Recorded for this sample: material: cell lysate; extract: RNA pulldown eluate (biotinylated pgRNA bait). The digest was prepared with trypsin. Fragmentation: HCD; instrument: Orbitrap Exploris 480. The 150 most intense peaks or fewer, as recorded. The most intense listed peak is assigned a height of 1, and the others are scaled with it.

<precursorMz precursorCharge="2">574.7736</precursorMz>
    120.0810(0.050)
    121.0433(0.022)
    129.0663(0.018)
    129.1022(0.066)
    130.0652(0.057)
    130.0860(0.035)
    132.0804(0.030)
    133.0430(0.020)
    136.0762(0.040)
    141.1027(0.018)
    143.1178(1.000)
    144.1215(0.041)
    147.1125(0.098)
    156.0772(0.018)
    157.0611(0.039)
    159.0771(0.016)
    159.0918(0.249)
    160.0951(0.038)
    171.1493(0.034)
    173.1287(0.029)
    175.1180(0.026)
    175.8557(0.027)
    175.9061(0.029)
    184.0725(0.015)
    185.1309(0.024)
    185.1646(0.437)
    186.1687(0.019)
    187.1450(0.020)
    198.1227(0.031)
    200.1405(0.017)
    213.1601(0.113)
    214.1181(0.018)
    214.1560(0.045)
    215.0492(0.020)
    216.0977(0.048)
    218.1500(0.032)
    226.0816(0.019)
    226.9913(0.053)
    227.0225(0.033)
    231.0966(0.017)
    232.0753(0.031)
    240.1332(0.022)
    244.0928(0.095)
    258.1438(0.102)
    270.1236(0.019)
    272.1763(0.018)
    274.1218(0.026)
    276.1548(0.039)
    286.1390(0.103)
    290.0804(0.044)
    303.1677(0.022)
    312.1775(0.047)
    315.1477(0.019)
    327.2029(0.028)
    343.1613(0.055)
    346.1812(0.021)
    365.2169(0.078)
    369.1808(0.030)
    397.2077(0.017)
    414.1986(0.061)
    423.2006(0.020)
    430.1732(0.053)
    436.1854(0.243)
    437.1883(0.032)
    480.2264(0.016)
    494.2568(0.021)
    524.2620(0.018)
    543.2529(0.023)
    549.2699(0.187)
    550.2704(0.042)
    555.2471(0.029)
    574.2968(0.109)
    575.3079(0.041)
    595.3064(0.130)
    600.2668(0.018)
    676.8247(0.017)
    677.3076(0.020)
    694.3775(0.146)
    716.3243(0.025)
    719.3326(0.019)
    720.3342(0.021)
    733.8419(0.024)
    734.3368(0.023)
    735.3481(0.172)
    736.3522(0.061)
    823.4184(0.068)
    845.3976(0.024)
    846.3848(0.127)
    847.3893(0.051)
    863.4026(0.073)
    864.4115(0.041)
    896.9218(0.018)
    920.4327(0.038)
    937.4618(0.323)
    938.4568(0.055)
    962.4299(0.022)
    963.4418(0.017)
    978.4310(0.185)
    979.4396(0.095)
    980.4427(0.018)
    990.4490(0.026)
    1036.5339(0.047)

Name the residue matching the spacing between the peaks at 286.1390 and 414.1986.
Here the gap is 128.0596, a match for glutamine (Q) with its residue mass of 128.0586.

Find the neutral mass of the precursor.
The expression (m/z − 1.00728) × 2 evaluates to 1147.533 Da.

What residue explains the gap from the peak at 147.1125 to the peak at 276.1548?
Difference 129.0423, in line with glutamate (E) (residue mass 129.0426).

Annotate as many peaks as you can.
m/z 129.1022: y1-H2O
m/z 130.0860: y1-NH3
m/z 133.0430: imm. C(cam)
m/z 143.1178: a1
m/z 144.1215: a1 isotope
m/z 147.1125: y1
m/z 159.0918: imm. W
m/z 160.0951: imm. W isotope
m/z 216.0977: int DQ-CO
m/z 244.0928: int DQ
m/z 258.1438: a2
m/z 274.1218: int LC(cam)
m/z 276.1548: y2
m/z 286.1390: b2
m/z 290.0804: int C(cam)E
m/z 414.1986: b3
m/z 423.2006: y6-H2O 2+
m/z 430.1732: int DQW
m/z 436.1854: y3
m/z 437.1883: y3 isotope
m/z 543.2529: int DQWL
m/z 549.2699: y4
m/z 550.2704: y4 isotope
m/z 735.3481: y5
m/z 736.3522: y5 isotope
m/z 845.3976: y6-H2O
m/z 846.3848: y6-NH3
m/z 847.3893: y6-NH3 isotope
m/z 863.4026: y6
m/z 864.4115: y6 isotope
m/z 978.4310: y7
m/z 979.4396: y7 isotope
m/z 980.4427: y7 2nd isotope

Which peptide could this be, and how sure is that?
(cam)-LDQWLC(cam)EK [probable, 85%]; alternatively other [unlikely, 15%]